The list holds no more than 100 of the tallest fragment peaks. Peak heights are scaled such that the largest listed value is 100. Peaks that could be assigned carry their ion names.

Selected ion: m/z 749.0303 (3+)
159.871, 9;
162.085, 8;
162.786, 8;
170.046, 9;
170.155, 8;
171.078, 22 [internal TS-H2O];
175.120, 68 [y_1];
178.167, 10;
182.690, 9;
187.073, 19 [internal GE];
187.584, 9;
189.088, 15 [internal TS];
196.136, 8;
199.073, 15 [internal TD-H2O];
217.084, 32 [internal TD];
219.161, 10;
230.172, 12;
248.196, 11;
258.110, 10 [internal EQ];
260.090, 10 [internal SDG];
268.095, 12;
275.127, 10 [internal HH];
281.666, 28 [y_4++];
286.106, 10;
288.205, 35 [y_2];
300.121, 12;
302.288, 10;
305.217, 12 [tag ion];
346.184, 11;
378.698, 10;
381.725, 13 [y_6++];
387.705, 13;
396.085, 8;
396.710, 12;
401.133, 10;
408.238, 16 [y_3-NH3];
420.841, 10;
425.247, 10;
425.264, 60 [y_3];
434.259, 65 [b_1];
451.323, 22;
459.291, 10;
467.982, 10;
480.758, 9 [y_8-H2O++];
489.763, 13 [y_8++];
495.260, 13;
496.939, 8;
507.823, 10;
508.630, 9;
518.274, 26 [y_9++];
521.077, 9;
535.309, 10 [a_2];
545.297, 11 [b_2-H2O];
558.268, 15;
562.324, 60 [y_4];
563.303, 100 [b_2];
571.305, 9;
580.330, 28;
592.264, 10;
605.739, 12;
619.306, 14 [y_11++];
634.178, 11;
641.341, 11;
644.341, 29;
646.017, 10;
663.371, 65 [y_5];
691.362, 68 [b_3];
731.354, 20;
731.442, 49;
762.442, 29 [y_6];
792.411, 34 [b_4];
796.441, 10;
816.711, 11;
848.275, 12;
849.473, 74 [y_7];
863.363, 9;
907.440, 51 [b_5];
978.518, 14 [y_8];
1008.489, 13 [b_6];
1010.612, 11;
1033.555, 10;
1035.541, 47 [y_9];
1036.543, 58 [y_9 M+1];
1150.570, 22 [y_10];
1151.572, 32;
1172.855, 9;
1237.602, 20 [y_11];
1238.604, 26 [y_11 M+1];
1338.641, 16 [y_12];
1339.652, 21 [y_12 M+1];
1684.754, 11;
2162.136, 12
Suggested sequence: [+304.2071]-EEQTDTSDGESVTHHIR
P(correct): 0.99
Alternative assignments: none
Mods: a TMTpro tag on the N-terminus; Elemental formula: C85[13C]7H146N26[15N]2O37; Theoretical neutral mass: 2244.0579 Da; Explained intensity: 65%; Backbone bonds with an ion: 16 of 16; Source protein: Guanine nucleotide-binding protein-like 1 (Gnl1, P36916); Protein's organism: Mus musculus; Measured neutral mass: 2244.069 Da; Order not shown by the fragments: none

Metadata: The sample was taken from Mus musculus. Recorded for this sample: run type: fraction series; material: hippocampus; fraction: 9. Protease used: trypsin. Precursors were fragmented using HCD; instrument: Orbitrap Exploris 480.